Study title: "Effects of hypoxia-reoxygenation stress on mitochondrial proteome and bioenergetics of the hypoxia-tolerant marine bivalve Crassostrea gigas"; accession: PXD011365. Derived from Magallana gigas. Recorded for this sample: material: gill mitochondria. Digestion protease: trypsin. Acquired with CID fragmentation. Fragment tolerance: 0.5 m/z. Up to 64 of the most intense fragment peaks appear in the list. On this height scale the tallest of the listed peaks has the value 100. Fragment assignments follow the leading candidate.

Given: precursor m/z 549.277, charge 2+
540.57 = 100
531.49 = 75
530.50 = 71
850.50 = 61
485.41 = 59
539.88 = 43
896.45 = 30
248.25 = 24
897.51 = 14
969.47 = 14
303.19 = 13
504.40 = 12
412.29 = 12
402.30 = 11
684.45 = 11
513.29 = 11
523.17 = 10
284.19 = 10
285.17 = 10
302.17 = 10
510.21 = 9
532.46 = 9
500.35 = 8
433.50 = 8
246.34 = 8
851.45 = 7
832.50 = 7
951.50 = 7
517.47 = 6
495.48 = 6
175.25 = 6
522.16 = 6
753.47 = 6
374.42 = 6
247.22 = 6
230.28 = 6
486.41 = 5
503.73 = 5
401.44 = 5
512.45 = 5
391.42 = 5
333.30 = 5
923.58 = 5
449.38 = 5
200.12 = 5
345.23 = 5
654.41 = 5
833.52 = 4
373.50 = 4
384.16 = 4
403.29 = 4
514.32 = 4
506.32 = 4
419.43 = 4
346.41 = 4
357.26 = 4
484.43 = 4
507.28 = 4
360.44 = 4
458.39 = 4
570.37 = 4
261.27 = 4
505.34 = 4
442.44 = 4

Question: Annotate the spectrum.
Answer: 248.25 is y2 +TK, 510.21 is y4 +FD, 753.47 is y6 +KD, 969.47 is y8 +TD, 485.41 is y8(2+), 850.50 is b7, 570.37 is b5-H2O, 832.50 is b7-H2O, 540.57 is precursor-H2O(2+)

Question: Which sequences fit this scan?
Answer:
1. KTDKDFDTK [98%]